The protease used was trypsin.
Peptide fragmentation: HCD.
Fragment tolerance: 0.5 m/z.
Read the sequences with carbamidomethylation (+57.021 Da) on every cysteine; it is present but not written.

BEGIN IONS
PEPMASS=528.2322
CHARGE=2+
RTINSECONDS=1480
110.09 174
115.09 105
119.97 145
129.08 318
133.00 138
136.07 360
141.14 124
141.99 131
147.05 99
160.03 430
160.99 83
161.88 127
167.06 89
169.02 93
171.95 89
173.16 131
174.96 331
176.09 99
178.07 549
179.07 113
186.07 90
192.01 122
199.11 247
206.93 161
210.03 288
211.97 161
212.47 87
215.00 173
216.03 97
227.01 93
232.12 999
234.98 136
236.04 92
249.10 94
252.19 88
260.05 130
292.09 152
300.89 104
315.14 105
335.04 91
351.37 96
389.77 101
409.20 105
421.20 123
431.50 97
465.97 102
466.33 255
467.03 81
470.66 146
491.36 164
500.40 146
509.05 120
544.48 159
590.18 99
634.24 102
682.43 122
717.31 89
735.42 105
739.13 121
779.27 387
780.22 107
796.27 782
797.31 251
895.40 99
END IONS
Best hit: CVNTDGSFR [confident, 99%]
Modifications: only the fixed ones
Precursor mass error: -0.3 ppm
Explained intensity: 35%
Bonds covered: 6 of 8
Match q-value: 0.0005
Precursor neutral mass: 1054.450 Da
Residues whose order the peaks leave open: T4-D5, S7-F8
Ions assigned:
a2	232.12
y7	796.27
y7-NH3	779.27
y1	174.96
y4	466.33
y7 isotope	797.31
immonium F	119.97
a1	133.00
b2	260.05
y6	682.43
y7-NH3 isotope	780.22
y3	409.20
y8	895.40
b5	590.18